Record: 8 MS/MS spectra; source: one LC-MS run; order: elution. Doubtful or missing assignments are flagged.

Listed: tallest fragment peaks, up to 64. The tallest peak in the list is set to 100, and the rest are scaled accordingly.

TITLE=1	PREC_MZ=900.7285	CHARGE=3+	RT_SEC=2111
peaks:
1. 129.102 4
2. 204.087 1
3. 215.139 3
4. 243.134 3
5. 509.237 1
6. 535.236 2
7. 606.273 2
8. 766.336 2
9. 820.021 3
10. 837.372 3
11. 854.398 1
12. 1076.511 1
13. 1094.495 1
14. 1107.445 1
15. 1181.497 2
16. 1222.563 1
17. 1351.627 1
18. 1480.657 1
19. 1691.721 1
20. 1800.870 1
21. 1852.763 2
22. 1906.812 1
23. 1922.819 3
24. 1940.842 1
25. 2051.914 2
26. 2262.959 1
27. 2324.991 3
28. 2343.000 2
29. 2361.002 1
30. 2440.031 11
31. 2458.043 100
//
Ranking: {"LEPPAQDQEAKEQEENEEAKSGED": "60%", "something else": "40%"}
Peaks accounted for: 535.236 = y5, 606.273 = y6, 1107.445 = y10, 2361.002 = y21, 2458.043 = y22, 820.021 = y22+++, 243.134 = b2, 2343.000 = y21-H2O, 2440.031 = y22-H2O, 215.139 = a2, 509.237 = int PPAQD

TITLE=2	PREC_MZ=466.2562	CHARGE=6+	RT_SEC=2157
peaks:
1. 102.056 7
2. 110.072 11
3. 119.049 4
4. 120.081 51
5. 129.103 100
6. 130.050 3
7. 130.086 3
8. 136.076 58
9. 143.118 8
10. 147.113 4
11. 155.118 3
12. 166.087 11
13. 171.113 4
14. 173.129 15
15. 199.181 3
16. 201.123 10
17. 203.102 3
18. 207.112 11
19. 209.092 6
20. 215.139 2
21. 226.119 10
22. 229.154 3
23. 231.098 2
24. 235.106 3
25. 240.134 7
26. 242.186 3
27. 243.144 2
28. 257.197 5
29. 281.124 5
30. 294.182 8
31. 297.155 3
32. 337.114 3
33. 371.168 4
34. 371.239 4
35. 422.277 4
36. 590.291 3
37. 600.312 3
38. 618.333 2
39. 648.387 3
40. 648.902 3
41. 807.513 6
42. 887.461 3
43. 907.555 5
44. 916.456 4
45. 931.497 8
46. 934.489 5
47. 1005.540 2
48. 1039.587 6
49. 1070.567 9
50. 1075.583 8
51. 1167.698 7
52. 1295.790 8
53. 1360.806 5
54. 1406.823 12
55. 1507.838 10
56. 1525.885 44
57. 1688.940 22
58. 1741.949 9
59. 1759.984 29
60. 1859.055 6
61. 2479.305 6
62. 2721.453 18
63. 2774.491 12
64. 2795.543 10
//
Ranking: {"ANKFEDKTVAYTEKKMTSGKIKKF": "99%"}
Theoretical neutral mass: 2791.4942 Da; Error: -0.2 ppm; Bonds covered: 14 of 23
Peaks accounted for: 166.087 = y1, 294.182 = y2, 422.277 = y3, 807.513 = y7, 1039.587 = y9, 1167.698 = y10, 1295.790 = y11, 648.387 = y11++, 1525.885 = y13, 1688.940 = y14, 1759.984 = y15, 1859.055 = y16, 2479.305 = y21, 2721.453 = y23, 590.291 = b5, 1406.823 = y12-H2O, 1741.949 = y15-H2O, 297.155 = b3-NH3, 916.456 = b8-H2O, 143.118 = int VA-CO, 171.113 = int VA, 173.129 = int TV-CO, 201.123 = int TV, 203.102 = int TE-CO, 231.098 = int TE, 242.186 = int KI, 243.144 = int NK, 257.197 = int KK, 102.056 = imm E, 120.081 = imm F, 136.076 = imm Y

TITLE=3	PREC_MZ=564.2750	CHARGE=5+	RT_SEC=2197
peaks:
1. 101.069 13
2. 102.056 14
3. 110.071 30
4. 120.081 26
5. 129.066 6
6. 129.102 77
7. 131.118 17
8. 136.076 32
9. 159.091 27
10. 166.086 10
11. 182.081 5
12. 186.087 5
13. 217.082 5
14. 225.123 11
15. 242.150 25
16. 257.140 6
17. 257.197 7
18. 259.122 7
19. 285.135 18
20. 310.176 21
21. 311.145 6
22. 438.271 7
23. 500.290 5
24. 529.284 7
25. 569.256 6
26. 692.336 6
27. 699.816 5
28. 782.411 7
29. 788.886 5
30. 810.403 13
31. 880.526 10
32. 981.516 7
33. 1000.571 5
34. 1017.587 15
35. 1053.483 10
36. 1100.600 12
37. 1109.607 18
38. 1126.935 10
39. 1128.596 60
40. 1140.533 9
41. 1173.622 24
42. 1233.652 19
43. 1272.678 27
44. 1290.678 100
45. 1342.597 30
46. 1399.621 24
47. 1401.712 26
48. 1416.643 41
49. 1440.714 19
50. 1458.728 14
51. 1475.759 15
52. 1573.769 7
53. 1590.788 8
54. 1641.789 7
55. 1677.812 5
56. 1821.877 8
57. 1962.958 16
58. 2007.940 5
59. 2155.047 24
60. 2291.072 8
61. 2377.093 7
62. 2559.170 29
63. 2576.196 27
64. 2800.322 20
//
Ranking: {"IQFHFHWGSSDGQGSEHTVNKKKY": "99%"}
Theoretical neutral mass: 2816.3419 Da; Error: -1.2 ppm; Bonds covered: 14 of 23
Peaks accounted for: 182.081 = y1, 310.176 = y2, 438.271 = y3, 880.526 = y7, 1017.587 = y8, 1233.652 = y10, 1290.678 = y11, 1475.759 = y13, 1590.788 = y14, 1677.812 = y15, 1821.877 = y17, 2007.940 = y18, 2576.196 = y22, 242.150 = b2, 810.403 = b6, 1140.533 = b9, 1342.597 = b11, 1399.621 = b12, 500.290 = y8-H2O++, 1272.678 = y11-H2O, 1401.712 = y12-NH3, 1458.728 = y13-NH3, 1573.769 = y14-NH3, 2559.170 = y22-NH3, 225.123 = b2-NH3, 782.411 = a6, 186.087 = int GQ, 217.082 = int SE, 257.140 = int FH-CO, 257.197 = int KK, 285.135 = int FH, 102.056 = imm E, 110.071 = imm H, 120.081 = imm F, 136.076 = imm Y, 159.091 = imm W

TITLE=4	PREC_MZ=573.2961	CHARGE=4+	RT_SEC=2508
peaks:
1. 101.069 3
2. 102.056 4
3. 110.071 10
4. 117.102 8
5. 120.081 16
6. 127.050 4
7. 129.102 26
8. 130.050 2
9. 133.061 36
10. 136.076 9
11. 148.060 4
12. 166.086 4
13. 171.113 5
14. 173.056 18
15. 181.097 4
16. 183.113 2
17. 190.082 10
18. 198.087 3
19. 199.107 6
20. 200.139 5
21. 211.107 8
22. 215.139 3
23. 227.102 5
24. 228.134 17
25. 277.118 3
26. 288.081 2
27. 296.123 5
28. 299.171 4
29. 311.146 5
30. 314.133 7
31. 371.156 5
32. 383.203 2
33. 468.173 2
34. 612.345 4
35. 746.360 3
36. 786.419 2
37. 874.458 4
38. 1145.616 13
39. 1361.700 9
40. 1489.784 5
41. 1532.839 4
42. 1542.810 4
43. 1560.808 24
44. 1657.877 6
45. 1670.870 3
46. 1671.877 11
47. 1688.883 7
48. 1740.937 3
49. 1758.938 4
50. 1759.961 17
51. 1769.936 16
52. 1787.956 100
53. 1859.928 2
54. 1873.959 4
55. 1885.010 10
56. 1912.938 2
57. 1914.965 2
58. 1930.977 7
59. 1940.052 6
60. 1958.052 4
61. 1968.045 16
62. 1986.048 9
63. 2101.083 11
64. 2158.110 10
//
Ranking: {"VQAKSWTLKKHFEGFPTDGN": "90%"}
Theoretical neutral mass: 2289.1542 Da; Error: +0.5 ppm; Bonds covered: 7 of 19
Peaks accounted for: 133.061 = y1, 190.082 = y2, 228.134 = b2, 299.171 = b3, 1787.956 = b15, 1885.010 = b16, 1986.048 = b17, 2101.083 = b18, 2158.110 = b19, 173.056 = y2-NH3, 288.081 = y3-NH3, 211.107 = b2-NH3, 1769.936 = b15-H2O, 1968.045 = b17-H2O, 200.139 = a2, 1759.961 = a15, 1958.052 = a17, 171.113 = int PT-CO, 181.097 = int PT-H2O, 199.107 = int PT, 215.139 = int TL, 277.118 = int FE, 296.123 = int PTD-H2O, 314.133 = int PTD, 371.156 = int PTDG, 101.069 = imm Q, 102.056 = imm E, 110.071 = imm H, 120.081 = imm F

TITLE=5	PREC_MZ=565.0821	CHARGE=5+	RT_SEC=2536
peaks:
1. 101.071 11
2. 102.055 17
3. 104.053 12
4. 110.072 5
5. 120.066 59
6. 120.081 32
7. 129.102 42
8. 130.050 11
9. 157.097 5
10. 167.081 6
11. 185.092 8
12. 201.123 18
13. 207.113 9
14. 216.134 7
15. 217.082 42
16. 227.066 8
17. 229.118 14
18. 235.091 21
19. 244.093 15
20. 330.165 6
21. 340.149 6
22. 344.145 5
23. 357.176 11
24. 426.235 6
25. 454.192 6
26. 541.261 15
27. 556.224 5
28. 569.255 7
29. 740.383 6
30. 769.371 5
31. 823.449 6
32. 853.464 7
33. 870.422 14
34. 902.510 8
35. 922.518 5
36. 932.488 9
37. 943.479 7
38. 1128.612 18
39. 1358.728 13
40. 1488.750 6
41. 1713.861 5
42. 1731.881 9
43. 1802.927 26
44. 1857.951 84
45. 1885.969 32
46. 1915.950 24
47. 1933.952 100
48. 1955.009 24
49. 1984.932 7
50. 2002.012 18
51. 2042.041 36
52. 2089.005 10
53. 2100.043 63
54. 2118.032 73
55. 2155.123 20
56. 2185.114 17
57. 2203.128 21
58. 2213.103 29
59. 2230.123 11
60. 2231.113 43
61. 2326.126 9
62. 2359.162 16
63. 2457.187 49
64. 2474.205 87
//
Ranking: {"FSKKSC[Carbamidomethyl]IVHRMNKDAMPSLQDLDT": "90%"}
Theoretical neutral mass: 2820.3721 Da; Error: +0.7 ppm; Bonds covered: 10 of 23
Peaks accounted for: 120.066 = y1, 235.091 = y2, 1488.750 = b12, 1731.881 = b14, 1802.927 = b15, 1933.952 = b16, 2118.032 = b18, 2231.113 = b19, 2359.162 = b20, 2474.205 = b21, 102.055 = y1-H2O, 217.082 = y2-H2O, 330.165 = y3-H2O, 870.422 = y8-H2O, 932.488 = b8-H2O, 1713.861 = b14-H2O, 1915.950 = b16-H2O, 2100.043 = b18-H2O, 2213.103 = b19-H2O, 2457.187 = b21-NH3, 207.113 = a2, 2203.128 = a19, 157.097 = int PS-CO, 167.081 = int PS-H2O, 185.092 = int PS, 201.123 = int SL, 216.134 = int SK, 229.118 = int DL, 244.093 = int QD, 344.145 = int DLD, 357.176 = int LQD, 426.235 = int PSLQ, 541.261 = int PSLQD, 101.071 = imm Q, 104.053 = imm M, 110.072 = imm H, 120.081 = imm F

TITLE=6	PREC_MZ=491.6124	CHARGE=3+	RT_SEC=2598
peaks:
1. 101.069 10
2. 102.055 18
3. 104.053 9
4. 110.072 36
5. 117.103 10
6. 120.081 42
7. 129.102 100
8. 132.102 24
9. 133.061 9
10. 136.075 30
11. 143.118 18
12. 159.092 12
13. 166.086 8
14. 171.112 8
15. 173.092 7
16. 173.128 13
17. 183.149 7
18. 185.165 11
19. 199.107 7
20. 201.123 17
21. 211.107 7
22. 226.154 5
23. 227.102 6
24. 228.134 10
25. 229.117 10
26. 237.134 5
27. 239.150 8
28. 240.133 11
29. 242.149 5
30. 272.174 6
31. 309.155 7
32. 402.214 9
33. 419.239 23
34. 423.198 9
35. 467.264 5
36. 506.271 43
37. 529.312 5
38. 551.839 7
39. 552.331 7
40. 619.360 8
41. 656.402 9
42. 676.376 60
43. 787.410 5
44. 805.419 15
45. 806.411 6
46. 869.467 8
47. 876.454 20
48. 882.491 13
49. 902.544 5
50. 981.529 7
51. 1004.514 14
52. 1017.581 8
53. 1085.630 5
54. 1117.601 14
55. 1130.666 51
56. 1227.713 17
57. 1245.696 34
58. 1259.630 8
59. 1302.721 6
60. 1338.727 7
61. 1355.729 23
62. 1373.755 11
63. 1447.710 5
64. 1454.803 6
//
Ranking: {"VQKLQAEGLSPRF": "99%"}
Theoretical neutral mass: 1471.8147 Da; Error: +0.4 ppm; Bonds covered: 11 of 12
Peaks accounted for: 166.086 = y1, 419.239 = y3, 506.271 = y4, 619.360 = y5, 676.376 = y6, 805.419 = y7, 876.454 = y8, 1004.514 = y9, 1117.601 = y10, 1245.696 = y11, 1373.755 = y12, 228.134 = b2, 402.214 = y3-NH3, 787.410 = y7-H2O, 1355.729 = y12-H2O, 211.107 = b2-NH3, 226.154 = b4-H2O++, 102.055 = imm E, 120.081 = imm F

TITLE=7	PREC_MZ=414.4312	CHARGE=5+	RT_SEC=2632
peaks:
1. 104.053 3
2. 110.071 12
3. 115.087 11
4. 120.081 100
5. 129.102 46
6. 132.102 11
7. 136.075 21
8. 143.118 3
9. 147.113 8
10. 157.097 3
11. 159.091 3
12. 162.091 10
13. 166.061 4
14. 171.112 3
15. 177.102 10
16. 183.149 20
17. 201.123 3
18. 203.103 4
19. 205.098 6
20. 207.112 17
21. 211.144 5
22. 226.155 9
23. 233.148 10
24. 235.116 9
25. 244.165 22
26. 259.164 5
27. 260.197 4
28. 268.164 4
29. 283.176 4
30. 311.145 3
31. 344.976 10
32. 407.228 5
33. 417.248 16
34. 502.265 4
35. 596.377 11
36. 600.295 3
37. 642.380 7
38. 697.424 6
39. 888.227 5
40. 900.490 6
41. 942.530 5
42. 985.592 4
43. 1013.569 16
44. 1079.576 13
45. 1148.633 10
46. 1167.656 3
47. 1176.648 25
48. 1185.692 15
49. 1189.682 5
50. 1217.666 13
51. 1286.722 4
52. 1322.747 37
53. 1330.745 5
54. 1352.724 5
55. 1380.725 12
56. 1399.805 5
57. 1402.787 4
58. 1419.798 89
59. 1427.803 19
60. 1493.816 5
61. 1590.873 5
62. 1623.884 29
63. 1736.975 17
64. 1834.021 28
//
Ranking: {"FSPIGFPHKRPHFLYPK": "99%"}
Theoretical neutral mass: 2067.1207 Da; Error: -0.5 ppm; Bonds covered: 10 of 16
Peaks accounted for: 147.113 = y1, 244.165 = y2, 407.228 = y3, 1185.692 = y9, 1322.747 = y10, 1419.798 = y11, 1623.884 = y13, 1736.975 = y14, 1834.021 = y15, 502.265 = b5, 129.102 = y1-H2O, 226.155 = y2-H2O, 207.112 = a2, 143.118 = int IG-CO, 171.112 = int IG, 177.102 = int GF-CO, 183.149 = int PI-CO, 205.098 = int GF, 211.144 = int PI, 268.164 = int PIG, 110.071 = imm H, 120.081 = imm F, 136.075 = imm Y

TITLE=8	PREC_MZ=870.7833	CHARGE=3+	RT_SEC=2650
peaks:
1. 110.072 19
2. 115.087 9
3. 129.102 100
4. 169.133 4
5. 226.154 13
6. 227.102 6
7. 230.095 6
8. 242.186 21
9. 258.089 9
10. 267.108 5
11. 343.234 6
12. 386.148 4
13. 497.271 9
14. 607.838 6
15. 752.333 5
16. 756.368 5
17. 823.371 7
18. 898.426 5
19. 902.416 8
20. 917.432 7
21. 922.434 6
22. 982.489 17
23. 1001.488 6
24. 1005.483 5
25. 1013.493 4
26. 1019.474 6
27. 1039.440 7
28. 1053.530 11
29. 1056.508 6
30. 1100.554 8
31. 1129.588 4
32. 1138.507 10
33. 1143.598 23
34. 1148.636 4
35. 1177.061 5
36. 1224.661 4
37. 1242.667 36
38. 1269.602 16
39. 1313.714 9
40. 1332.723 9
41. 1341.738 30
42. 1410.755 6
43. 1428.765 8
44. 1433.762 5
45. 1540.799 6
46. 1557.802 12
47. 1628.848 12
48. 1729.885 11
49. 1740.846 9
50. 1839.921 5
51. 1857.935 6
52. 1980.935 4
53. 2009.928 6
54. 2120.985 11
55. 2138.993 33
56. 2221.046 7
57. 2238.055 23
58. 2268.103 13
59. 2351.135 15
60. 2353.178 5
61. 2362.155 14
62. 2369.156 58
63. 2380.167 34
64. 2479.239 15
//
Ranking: {"IKTIETRDGEVVSEATQQQHEVL": "99%"}
Theoretical neutral mass: 2609.3297 Da; Error: -0.6 ppm; Bonds covered: 14 of 22
Peaks accounted for: 497.271 = y4, 982.489 = y8, 1053.530 = y9, 1269.602 = y11, 1013.493 = y18++, 2268.103 = y20, 2369.156 = y21, 242.186 = b2, 343.234 = b3, 1143.598 = b10, 1242.667 = b11, 1341.738 = b12, 1428.765 = b13, 1557.802 = b14, 1628.848 = b15, 1729.885 = b16, 1857.935 = b17, 2380.167 = b21, 2479.239 = b22, 2351.135 = y21-H2O, 1224.661 = b11-H2O, 1410.755 = b13-H2O, 2362.155 = b21-H2O, 267.108 = int HE, 110.072 = imm H

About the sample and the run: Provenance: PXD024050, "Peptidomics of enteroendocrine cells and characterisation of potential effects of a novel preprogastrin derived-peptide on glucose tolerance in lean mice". This sample is of Mus musculus origin. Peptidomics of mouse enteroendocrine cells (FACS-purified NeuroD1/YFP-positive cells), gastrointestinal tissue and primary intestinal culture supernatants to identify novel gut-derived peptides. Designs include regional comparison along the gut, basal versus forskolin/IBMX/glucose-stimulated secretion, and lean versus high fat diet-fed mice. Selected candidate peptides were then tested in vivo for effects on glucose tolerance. FACS-sorted cells or tissue homogenised in 6 M guanidine HCl, 80% acetonitrile precipitation, HLB µElution SPE, reduction and alkylation; nano-flow LC-MS/MS on Q Exactive Plus, data-dependent acquisition, PEAKS identification. Digestion enzyme: none used.